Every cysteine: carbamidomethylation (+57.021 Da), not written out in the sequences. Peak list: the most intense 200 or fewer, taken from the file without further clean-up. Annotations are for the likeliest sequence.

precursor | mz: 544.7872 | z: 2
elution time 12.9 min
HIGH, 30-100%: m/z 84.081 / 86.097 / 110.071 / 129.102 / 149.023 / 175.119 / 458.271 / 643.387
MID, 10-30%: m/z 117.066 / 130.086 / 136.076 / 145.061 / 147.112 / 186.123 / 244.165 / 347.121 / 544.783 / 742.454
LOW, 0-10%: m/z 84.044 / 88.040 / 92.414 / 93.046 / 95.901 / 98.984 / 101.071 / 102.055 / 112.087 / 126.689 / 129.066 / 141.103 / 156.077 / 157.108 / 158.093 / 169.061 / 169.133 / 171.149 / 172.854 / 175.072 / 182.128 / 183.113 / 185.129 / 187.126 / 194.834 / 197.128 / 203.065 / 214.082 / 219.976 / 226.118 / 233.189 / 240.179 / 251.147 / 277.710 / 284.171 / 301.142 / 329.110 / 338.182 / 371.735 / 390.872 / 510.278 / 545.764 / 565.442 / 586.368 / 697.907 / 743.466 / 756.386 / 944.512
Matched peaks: K-17 immonium 84.081; D immonium 88.040; R-17 immonium 112.087; a2 117.066; b2 145.061; y1-18 157.108; y1-17 158.093; y1 175.119; b3-18 214.082; b4-18 329.110; b4 347.121; y7^2+ 371.735; y4 458.271; y5 586.368; y6 643.387; y7 742.454; y9 944.512
Sequence: GSSDVGKPVSR [almost certain]
Modifications: none
Precursor error: -2.1 ppm
Share of listed intensity explained: 43%
Cleavages seen: 6 of 10
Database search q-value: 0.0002
Protein: Spectrin beta chain (A0A3Q0KNV9)
Measured neutral mass: 1087.560 Da
Order taken from the database: G1-S2, S3-D4, P8-S10

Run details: Species sampled: Schistosoma mansoni. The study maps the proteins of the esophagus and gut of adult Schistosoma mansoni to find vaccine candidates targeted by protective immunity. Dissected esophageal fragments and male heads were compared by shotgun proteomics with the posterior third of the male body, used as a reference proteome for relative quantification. Adult worms perfused from mice at 45 days, fixed in RNAlater, microdissected; sonicated, RapiGest denaturation, reduction/alkylation, trypsin digestion; nano-LC-MS/MS DDA on Q Exactive HF, Orbitrap Fusion (CID/HCD) or Q Exactive (geLC). Experimental condition: material: male posterior third (back end); time: adult, 45 days after mouse infection; sex: male. The peptides result from digestion with trypsin.